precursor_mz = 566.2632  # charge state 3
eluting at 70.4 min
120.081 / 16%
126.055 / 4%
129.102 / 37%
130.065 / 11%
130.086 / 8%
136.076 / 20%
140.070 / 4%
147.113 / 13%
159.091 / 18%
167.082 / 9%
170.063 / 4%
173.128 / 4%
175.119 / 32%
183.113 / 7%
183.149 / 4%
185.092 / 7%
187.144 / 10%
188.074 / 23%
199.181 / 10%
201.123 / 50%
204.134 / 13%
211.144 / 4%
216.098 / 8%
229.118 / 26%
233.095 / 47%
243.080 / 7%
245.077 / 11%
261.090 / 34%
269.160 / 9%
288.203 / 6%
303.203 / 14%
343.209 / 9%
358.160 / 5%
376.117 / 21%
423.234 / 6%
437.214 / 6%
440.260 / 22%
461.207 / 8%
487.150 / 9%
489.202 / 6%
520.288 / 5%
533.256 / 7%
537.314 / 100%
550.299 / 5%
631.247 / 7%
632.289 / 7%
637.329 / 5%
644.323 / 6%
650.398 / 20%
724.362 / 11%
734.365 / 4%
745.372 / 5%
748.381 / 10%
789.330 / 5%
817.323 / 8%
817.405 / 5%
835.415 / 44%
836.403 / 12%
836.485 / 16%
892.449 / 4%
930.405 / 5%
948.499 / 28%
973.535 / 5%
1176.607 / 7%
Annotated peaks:
a(2)	233.095
y(8)	835.415
y(1)-H2O	129.102
b(2)	261.090
y(9)	948.499
int. MED	376.117
y(3)	303.203
y(1)	147.113
y(2)	204.134
y(7)	748.381
y(1)-NH3	130.086
y(5)	533.256
y(11)	1176.607
b(2)-H2O	243.080
y(6)-NH3	644.323
int. MEDI	489.202
int. EDI	358.160
y(8)-H2O	817.405
Top candidate: MEMEDIISSKDDVGK, high, 99%
Modifications: none
Elemental formula: C69H117N17O28S2
Calculated mass: 1695.7695 Da
Mass error: -1.0 ppm
From protein: Myosin heavy chain 11 (myh11a, A0A8C4HLP8)
Residues: 1540-1554
Organism: Dicentrarchus labrax
Neutral mass: 1695.768 Da
Residues whose order the peaks leave open: M1-E2, M3-E4, D5-I6, S9-K10

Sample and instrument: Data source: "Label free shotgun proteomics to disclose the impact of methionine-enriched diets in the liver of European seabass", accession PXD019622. Biological source: Dicentrarchus labrax. Experimental condition: material: liver; time: 85 days of feeding. Protein digestion was performed with trypsin. The data come from Q Exactive.